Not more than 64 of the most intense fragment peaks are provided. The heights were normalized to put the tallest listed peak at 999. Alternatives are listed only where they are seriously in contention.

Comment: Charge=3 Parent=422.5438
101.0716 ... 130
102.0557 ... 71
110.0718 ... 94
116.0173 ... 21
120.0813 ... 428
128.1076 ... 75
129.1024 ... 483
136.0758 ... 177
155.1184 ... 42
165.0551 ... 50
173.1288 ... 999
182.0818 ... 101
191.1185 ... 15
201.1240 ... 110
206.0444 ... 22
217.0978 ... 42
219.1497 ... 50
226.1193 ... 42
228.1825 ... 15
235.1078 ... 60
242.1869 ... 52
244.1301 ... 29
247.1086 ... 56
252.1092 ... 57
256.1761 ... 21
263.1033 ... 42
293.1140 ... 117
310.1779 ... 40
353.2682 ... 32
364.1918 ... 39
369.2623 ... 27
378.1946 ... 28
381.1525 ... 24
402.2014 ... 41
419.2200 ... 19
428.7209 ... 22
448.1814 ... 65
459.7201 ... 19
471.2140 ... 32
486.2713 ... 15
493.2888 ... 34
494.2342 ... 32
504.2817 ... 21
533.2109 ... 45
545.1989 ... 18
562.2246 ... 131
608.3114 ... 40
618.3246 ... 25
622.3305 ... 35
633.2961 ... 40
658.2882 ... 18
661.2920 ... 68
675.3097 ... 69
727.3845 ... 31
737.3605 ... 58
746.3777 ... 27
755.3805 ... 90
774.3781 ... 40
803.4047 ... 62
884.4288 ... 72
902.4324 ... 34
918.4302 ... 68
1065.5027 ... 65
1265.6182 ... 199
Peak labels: 182.08 is y1, 448.18 is y3, 562.22 is y4, 675.31 is y5, 803.40 is y6, 402.20 is y6++, 918.43 is y7, 459.72 is y7++, 1065.50 is y8, 201.12 is b2, 293.11 is y2-H2O, 545.20 is y4-NH3, 658.29 is y5-NH3, 173.13 is a2, 1265.62 is prec, 235.11 is int(FD-CO), 242.19 is int(KL), 244.13 is int(DK), 252.11 is int(NH), 263.10 is int(FD), 381.15 is int(NHE), 493.29 is int(KLNH), 494.23 is int(LNHE), 504.28 is int(FDKL), 102.06 is imm(E), 110.07 is imm(H), 120.08 is imm(F), 136.08 is imm(Y)
Candidate: TVFDKLNHEY
Confidence: 0.99
PTMs: none; Formula: C58H84N14O18; Bond coverage: 7 of 9; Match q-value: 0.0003; Taxon: Homo sapiens; Measured neutral mass: 1264.610 Da

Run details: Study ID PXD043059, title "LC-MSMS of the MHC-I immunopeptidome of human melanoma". Derived from Homo sapiens. The sample: extract: MHC class I immunoprecipitated peptides. Note that the peptides were measured with no protease digestion. Instrument used: orbitrap.